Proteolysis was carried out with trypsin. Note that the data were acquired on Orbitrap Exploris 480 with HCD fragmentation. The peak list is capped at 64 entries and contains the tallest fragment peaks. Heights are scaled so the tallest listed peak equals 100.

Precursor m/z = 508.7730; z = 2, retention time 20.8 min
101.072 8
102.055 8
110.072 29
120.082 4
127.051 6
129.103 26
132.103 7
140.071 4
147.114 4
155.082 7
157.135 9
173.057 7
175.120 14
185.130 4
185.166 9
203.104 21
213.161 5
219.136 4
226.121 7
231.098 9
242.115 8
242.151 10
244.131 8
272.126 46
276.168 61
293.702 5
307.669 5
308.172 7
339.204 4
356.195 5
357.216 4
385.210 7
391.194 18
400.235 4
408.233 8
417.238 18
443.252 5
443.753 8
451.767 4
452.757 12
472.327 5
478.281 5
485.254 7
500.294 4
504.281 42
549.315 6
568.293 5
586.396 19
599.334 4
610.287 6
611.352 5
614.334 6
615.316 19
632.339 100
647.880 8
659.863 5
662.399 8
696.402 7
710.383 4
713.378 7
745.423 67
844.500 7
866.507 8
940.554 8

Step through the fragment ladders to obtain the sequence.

The precursor sits at m/z 508.7730 with charge 2+, so the neutral mass is 1015.531 Da.

y ladder, starting at 19.018 for water plus a proton, read from the C-terminus:
y1 175.120: +156.102 = R
y2 276.168: +101.048 = T
y3 391.194: +115.026 = D
y4 504.281: +113.087 = L/I
y5 632.339: +128.058 = Q
y6 745.423: +113.084 = L/I
y7 844.500: +99.077 = V
How far from the last y ion to MH+? 172.04 = perhaps D + G (order unknown)

Reading the b ions from the N-terminus, with a proton (1.007) as the start:
b2 173.057: +172.050 = perhaps D + G (order unknown)
b3 272.126: +99.069 = V
b4 385.210: +113.084 = L/I

So far the sequence reads (172.050 Da)VLQLDTR, with masses in place of the unread parts. L is written for L/I.

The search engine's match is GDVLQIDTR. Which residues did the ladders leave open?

The gap of 172.050 is GD, calculated 172.048.
Total: 1015.530 Da calculated, 1015.531 Da from the precursor.

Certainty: high
Fragment ions: 175.120 -> y1, 276.168 -> y2, 391.194 -> y3, 504.281 -> y4, 632.339 -> y5, 745.423 -> y6, 844.500 -> y7, 173.057 -> b2, 272.126 -> b3, 385.210 -> b4, 614.334 -> y5-H2O, 615.316 -> y5-NH3, 307.669 -> y5-H2O^2, 244.131 -> a3, 357.216 -> a4, 185.166 -> VL-CO internal, 213.161 -> VL internal, 242.151 -> LQ internal, 101.072 -> imm(Q)